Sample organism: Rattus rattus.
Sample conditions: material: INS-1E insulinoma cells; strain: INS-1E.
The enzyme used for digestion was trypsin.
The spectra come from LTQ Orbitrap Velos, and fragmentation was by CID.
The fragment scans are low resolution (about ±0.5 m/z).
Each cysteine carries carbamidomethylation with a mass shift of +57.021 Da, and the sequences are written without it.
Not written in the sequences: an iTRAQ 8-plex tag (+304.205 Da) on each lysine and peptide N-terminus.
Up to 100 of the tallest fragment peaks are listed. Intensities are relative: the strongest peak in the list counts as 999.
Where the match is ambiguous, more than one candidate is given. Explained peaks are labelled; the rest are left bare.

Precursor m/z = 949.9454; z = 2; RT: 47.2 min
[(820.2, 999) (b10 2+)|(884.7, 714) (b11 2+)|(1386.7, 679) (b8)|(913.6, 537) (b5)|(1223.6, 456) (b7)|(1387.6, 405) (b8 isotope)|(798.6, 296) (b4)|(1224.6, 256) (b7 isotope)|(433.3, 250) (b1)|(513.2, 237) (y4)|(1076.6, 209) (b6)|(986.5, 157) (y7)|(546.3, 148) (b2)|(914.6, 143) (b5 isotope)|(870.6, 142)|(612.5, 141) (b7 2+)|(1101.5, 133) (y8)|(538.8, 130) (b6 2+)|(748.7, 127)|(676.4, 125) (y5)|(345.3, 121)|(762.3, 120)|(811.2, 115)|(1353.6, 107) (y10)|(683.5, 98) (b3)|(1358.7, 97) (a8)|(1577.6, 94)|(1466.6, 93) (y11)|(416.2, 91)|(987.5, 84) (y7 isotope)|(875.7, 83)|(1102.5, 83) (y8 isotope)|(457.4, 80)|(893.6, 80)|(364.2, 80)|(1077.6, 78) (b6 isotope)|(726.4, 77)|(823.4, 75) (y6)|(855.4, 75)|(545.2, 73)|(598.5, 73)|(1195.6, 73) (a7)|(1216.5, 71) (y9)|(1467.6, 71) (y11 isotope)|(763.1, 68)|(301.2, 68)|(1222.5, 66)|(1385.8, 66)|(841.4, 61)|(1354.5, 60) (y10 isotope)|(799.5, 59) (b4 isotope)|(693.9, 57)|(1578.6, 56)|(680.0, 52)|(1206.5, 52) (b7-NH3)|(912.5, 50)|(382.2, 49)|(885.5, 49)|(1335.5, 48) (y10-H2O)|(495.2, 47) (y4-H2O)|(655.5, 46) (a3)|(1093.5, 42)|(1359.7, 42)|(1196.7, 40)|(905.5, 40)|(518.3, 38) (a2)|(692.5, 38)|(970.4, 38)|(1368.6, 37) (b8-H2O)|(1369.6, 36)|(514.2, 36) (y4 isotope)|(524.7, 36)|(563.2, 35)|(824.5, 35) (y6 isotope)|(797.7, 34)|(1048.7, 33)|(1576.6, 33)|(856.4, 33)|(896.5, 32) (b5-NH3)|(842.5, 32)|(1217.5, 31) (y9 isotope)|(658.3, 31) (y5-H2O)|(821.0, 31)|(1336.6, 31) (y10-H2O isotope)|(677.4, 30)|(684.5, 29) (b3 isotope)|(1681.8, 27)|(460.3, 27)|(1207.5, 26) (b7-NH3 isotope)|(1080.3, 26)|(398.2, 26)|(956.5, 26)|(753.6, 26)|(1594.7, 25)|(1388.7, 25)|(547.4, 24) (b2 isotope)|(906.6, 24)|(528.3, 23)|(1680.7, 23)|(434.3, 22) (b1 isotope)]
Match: QLHDDYFYHDEL
How sure: 99%
Modified residues: only the fixed ones | Calculated monoisotopic mass: 1897.8789 Da | Precursor mass error: -1.4 ppm | Backbone bonds with an ion: 10 of 11 | Protein: Reticulocalbin-2 (Rcn2, Q62703) | Location: 309-320